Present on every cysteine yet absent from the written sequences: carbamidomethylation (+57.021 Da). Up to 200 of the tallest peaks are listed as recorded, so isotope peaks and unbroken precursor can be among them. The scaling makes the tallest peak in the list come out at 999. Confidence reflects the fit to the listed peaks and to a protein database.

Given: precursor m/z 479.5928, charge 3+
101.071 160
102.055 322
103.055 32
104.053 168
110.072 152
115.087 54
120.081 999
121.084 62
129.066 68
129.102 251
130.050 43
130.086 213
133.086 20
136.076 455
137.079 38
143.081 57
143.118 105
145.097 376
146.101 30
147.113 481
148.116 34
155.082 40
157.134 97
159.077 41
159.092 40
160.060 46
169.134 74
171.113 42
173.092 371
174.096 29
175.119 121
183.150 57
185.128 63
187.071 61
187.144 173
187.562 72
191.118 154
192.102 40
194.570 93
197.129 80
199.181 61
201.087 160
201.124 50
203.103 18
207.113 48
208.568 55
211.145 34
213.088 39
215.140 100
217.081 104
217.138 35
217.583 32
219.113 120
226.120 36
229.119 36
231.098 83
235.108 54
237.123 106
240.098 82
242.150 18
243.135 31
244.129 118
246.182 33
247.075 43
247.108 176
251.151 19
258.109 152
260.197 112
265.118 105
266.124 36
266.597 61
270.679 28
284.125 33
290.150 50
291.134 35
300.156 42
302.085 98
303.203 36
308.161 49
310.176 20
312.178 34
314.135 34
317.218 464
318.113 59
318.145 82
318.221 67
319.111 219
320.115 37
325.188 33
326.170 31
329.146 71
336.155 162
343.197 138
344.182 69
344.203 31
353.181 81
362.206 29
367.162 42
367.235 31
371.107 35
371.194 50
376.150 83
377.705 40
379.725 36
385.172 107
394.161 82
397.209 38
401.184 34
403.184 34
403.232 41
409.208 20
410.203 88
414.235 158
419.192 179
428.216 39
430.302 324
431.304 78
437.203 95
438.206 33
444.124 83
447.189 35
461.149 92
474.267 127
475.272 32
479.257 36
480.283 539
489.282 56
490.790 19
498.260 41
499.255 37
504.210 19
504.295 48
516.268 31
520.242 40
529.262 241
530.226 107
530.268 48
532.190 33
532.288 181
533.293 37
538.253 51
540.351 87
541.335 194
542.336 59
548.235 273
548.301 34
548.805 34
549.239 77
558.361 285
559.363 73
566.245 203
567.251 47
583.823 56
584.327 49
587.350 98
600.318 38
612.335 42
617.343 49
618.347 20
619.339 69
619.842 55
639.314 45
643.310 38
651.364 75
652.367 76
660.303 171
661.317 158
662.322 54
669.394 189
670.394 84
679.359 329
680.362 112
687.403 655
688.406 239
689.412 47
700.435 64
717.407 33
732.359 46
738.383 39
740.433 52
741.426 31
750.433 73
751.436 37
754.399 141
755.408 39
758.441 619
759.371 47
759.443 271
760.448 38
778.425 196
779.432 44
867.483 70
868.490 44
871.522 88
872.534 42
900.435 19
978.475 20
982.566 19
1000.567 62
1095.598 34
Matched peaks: 147.113 y1 +K, 260.197 y2 +L, 317.218 y3 +G, 430.302 y4 +L, 558.361 y5 +Q, 687.403 y6 +E, 758.441 y7 +A, 379.725 y7^2, 871.522 y8 +L, 1000.567 y9 +E, 173.092 b2 +TA, 336.155 b3 +Y, 437.203 b4 +T, 566.245 b5 +E, 129.102 y1-H2O, 130.086 y1-NH3, 541.335 y5-NH3, 669.394 y6-H2O, 740.433 y7-H2O, 155.082 b2-H2O, 318.145 b3-H2O, 419.192 b4-H2O, 548.235 b5-H2O, 661.317 b6-H2O, 732.359 b7-H2O, 145.097 a2, 308.161 a3, 409.208 a4, 538.253 a5, 143.118 internal LG-CO, 157.134 internal LA-CO, 171.113 internal LG, 185.128 internal LA, 201.087 internal AE, 203.103 internal TE-CO, 207.113 internal AY-CO, 213.088 internal TE-H2O, 215.140 internal EL-CO, 231.098 internal TE, 235.108 internal AY, 237.123 internal YT-CO, 240.098 internal EQ-H2O, 242.150 internal QL, 243.135 internal EL, 247.108 internal YT-H2O, 258.109 internal EQ, 265.118 internal YT, 326.170 internal TEL-H2O, 329.146 internal AEQ, 344.182 internal TEL, 353.181 internal EQL-H2O, 371.194 internal EQL, 376.150 internal YTE-H2O, 394.161 internal YTE, 428.216 internal EQLG, 101.071 Imm-Q, 102.055 Imm-E, 136.076 Imm-Y, 137.079 Imm-Y 13C, 146.101 a2 13C, 148.116 y1 13C, 174.096 b2 13C, 266.124 internal YT 13C, 318.221 y3 13C, 431.304 y4 13C, 438.206 b4 13C, 542.336 y5-NH3 13C, 549.239 b5-H2O 13C, 559.363 y5 13C, 567.251 b5 13C, 662.322 b6-H2O 13C, 670.394 y6-H2O 13C, 688.406 y6 13C, 689.412 y6 13C2, 759.443 y7 13C, 760.448 y7 13C2
Assignment: TAYTELAEQLGLK (confident)
Theoretical neutral mass: 1435.7559 Da | Precursor mass error: +0.5 ppm | Intensity explained: 52% | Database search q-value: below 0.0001 | Order not shown by the fragments: T1-A2
Probably mixed in: AAGAEPAAVLIALDR, charge 3, m/z 479.94; its peaks: 143.081 b2, 175.119 y1, 403.232 y3, 474.267 y4, 587.350 y5, 639.314 b8, 700.435 y6, 738.383 b9

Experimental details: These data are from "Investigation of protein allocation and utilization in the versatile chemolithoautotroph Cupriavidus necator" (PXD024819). Sample from Cupriavidus necator H16. Recorded for this sample: strain: H16 (DSM 428); genome: GCA_000009285.2; material: whole cells; setting: chemostat steady state; medium: minimal medium, ammonium limitation (fructose carbon source); dilution rate: 0.20 per hour. Digestion was done with trypsin. Instrument: Q Exactive HF, HCD.